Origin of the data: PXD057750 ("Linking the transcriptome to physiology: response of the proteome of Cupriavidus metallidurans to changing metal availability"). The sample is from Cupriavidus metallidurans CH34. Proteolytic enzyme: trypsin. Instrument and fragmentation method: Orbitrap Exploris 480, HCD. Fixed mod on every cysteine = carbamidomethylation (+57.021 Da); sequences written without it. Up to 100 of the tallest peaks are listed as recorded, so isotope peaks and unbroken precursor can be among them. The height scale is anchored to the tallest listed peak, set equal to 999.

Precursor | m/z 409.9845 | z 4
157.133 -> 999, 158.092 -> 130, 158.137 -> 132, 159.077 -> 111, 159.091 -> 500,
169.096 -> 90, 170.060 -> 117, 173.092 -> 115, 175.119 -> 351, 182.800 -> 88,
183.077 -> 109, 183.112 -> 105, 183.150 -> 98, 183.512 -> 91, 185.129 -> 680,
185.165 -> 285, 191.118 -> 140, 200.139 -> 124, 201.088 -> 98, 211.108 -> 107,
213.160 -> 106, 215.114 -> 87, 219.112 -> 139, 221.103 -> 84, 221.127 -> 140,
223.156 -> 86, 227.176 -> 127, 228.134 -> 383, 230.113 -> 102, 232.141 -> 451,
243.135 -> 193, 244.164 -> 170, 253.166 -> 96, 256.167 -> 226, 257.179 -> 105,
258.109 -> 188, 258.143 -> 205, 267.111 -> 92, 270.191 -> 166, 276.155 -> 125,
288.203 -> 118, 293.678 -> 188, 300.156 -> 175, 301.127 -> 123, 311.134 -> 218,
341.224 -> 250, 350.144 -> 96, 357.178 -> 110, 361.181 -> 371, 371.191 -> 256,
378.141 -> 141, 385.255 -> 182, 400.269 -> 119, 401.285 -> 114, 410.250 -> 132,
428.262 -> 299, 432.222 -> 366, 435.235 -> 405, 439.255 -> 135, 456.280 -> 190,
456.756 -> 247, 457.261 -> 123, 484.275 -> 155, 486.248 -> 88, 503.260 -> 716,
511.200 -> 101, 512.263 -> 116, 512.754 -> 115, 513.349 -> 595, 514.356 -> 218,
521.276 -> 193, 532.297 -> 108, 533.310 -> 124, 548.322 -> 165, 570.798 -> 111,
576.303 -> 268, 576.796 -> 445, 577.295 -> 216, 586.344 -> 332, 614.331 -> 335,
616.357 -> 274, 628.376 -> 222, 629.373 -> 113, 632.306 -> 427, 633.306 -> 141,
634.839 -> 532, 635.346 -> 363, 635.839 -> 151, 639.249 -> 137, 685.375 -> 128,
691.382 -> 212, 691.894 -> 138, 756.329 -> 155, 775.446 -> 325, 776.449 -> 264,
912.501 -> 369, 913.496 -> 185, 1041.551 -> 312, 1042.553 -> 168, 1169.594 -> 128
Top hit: IAALVQEHFDLRPK
Match probability: 99%
Close rivals: -
Monoisotopic mass: 1635.9097 Da | Explained intensity: 37% | Bond coverage: 11 of 13 | Species: Cupriavidus metallidurans | Observed mass: 1635.909 Da
Assigned peaks:
  244.164 y2
  400.269 y3
  513.349 y4
  257.179 y4(2+)
  628.376 y5
  775.446 y6
  912.501 y7
  456.756 y7(2+)
  1041.551 y8
  521.276 y8(2+)
  1169.594 y9
  634.839 y10(2+)
  691.382 y11(2+)
  185.129 b2
  256.167 b3
  576.303 y9-H2O(2+)
  576.796 y9-NH3(2+)
  157.133 a2
  357.178 int(VQE)
  158.137 a2+i
  457.261 y7(2+)+i
  514.356 y4+i
  577.295 y9-NH3(2+)+i
  635.346 y10(2+)+i
  776.449 y6+i
  913.496 y7+i
  1042.553 y8+i